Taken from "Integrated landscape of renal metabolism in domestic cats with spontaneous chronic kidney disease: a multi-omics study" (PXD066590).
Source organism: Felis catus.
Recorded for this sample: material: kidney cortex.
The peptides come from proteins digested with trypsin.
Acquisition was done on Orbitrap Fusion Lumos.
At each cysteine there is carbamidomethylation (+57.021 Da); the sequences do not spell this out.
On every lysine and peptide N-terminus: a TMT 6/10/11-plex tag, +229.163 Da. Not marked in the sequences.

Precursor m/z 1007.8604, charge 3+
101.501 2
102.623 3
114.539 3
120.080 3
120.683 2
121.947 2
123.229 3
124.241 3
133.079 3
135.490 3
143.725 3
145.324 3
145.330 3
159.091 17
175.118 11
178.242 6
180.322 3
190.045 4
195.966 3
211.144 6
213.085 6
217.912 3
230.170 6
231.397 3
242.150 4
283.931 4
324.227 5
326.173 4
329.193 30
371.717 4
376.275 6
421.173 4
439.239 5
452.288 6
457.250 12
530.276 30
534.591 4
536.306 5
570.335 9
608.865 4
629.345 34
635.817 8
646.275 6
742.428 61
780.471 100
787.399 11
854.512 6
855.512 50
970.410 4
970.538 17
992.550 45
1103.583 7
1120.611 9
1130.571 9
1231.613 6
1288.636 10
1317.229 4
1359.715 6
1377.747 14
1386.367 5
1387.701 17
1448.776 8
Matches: {"GGADVIIN(deam)CTGVWAGSLQPDPLLQPGR": "very high"}
Bond coverage: 18 of 26; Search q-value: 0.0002; Species: Felis catus; Precursor neutral mass: 3020.559 Da
Assigned peaks:
* 780.471 = y(7)
* 742.428 = b(6)
* 855.512 = b(7)
* 992.550 = y(9)
* 629.345 = b(5)
* 329.193 = y(3)
* 530.276 = b(4)
* 159.091 = Imm-W
* 970.538 = b(8)
* 1387.701 = b(12)
* 1377.747 = y(13)
* 457.250 = y(4)
* 175.118 = y(1)
* 1288.636 = b(11)
* 570.335 = y(5)
* 1130.571 = b(9)
* 1120.611 = y(10)
* 1448.776 = y(14)
* 1103.583 = y(10)-NH3
* 211.144 = int(PL)
* 230.170 = tag ion
* 452.288 = int(PLLQ)
* 1231.613 = b(10)
* 213.085 = int(PD)
* 1359.715 = a(12)
* 439.239 = y(4)-H2O
* 324.227 = int(PLL)
* 536.306 = int(PDPLL)
* 242.150 = int(LQ)
* 326.173 = int(DPL)